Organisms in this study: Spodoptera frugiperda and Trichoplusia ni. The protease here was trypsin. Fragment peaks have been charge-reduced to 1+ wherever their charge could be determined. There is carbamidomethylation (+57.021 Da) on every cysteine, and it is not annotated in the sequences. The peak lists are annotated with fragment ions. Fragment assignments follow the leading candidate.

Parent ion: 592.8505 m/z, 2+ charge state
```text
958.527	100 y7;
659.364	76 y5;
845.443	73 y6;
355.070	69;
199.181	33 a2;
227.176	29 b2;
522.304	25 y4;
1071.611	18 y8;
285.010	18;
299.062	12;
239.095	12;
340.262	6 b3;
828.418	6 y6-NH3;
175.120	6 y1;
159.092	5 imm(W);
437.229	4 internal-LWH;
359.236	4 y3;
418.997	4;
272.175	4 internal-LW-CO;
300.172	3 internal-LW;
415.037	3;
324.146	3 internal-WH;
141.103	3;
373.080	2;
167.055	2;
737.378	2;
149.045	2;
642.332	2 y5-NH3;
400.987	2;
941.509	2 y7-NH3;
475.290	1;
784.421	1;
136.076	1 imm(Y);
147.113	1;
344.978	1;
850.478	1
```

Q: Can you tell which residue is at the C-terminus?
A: Arginine, R.

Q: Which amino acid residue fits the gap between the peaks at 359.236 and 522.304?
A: The step is 163.068; tyrosine (Y) has residue mass 163.063 and matches it.

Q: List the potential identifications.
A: IILWHYALR
Posterior probability: 99%